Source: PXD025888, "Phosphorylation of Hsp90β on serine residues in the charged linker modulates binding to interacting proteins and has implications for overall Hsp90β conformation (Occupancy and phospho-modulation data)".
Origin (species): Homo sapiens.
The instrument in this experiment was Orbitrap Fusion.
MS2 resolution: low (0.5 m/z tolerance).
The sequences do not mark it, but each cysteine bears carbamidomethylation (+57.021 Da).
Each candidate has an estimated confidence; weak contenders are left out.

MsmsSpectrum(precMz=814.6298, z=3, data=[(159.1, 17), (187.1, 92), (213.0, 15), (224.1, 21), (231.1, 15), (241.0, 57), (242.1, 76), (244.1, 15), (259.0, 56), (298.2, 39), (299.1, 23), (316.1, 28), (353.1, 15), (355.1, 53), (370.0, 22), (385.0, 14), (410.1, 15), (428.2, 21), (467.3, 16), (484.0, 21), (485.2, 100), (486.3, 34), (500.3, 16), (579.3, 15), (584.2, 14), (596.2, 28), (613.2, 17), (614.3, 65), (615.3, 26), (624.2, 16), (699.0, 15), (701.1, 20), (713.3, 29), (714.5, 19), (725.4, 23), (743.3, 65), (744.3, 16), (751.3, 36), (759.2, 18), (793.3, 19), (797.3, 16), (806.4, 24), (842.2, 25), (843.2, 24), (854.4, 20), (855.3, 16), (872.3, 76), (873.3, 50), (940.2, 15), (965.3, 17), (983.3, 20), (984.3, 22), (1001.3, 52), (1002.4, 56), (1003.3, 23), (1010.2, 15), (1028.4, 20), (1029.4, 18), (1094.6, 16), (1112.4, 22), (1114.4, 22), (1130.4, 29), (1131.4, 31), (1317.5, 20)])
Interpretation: AEQGS[+79.9663]EEEGEGEEEEEEGGESK[+8.0142], probability 99%
PTMs: phosphorylation on S5 and a heavy SILAC label on K22 | Precursor error: +1.4 ppm | Matched intensity: 46% | Protein: ATP-binding cassette sub-family F member 1 (ABCF1, Q8NE71) | Location: 224-245 | Species: Homo sapiens | Stretches of unproven order: A1-E8, G9-E12, G19-E20, S21-K22
Ions assigned: y2-H2O 224.1; y2 242.1; y3-H2O 353.1; y4 428.2; y5-H2O 467.3; y5 485.2; y5 M+1 486.3; b6-H3PO4 584.2; y6-H2O 596.2; y6 614.3; y6 M+1 615.3; b7-H3PO4 713.3; y7-H2O 725.4; y7 743.3; y7 M+1 744.3; b8-H3PO4 842.2; y8-H2O 854.4; y8 872.3; y8 M+1 873.3; b8 940.2; y9 1001.3; b10-H3PO4 1028.4; y10-H2O or y20-H2O++ 1112.4; y10 1130.4